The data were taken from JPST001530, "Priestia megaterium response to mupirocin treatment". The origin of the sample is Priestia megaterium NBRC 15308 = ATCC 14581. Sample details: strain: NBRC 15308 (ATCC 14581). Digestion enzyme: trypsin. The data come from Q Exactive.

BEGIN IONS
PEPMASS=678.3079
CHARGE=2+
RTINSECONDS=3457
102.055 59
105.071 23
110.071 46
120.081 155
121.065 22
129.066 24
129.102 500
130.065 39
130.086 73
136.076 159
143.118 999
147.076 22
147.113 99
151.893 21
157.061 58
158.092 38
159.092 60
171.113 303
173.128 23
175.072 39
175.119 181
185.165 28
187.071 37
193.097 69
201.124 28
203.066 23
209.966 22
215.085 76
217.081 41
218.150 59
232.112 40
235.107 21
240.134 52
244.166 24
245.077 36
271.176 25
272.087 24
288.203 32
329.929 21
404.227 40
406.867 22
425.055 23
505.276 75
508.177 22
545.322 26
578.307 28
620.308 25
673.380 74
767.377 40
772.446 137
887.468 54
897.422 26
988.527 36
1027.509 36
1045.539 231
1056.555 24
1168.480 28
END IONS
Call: AVSSDEFDTWAK
Assignment confidence: near certain, 99%
Elemental formula: C60H86N14O22
Calculated mass: 1354.6041 Da
Error: -2.1 ppm
Explained intensity: 62%
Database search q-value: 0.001
From protein: Cytochrome c oxidase subunit 2 (coxB, A0A0B6A9V6)
Residues: 232-243
Neutral mass: 1354.601 Da
Labelled peaks: imm(E) 102.055; imm(F) 120.081; y1-H2O+ 129.102; y1-NH3+ 130.086; a2+ 143.118; internal-SS-CO 147.076; y1+ 147.113; internal-SS-H2O 157.061; imm(W) 159.092; b2+ 171.113; internal-SS 175.072; y2-NH3+ 201.124; internal-SD 203.066; internal-DT 217.081; y2+ 218.150; b3-H2O+ 240.134; internal-DE 245.077; y3+ 404.227; y4+ 505.276; y5+ 620.308; y6+ 767.377; y10-NH3+ 1168.480